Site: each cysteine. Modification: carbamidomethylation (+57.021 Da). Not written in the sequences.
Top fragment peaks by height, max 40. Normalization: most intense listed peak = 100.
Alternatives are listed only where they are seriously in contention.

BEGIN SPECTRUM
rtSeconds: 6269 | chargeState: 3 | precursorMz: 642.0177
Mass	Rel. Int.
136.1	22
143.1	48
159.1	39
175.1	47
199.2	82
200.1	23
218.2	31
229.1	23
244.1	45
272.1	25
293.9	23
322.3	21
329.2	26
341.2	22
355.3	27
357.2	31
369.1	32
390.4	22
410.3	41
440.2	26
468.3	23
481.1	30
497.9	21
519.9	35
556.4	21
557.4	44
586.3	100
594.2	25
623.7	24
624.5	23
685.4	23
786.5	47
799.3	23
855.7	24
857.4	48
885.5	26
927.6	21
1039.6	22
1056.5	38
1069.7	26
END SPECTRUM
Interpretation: GEGLAAIATALVAAEPVGDAK (very likely)
Modifications: none; Molecular formula: C84H142N22O29; Calculated mass: 1923.0313 Da; Cleavages seen: 8 of 20; Protein match: 2-C-methyl-D-erythritol 2,4-cyclodiphosphate synthase (ispF, A0R559); Position in protein: 143-163; Species: Mycolicibacterium smegmatis; Order not shown by the fragments: G1-G3, A5-A10, L11-V12, A14-E15, P16-V17, G18-D19, A20-K21
Annotation:
586.3  y6+
857.4  y9+
786.5  y8+
244.1  b3+
410.3  b5-H2O+
159.1  a2+
357.2  b4+
218.2  y2+
329.2  a4+
1069.7  y11+
293.9  y6++
390.4  y4+

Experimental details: organism=Mycolicibacterium smegmatis. Conditions of this sample: material: whole cells; medium: Middlebrook 7H9; time: mid-exponential phase (OD600 0.8); genotype: nagA deletion mutant. Proteins were cut into peptides with trypsin. Acquired on Orbitrap Fusion. Fragment m/z values are accurate only to about 0.5.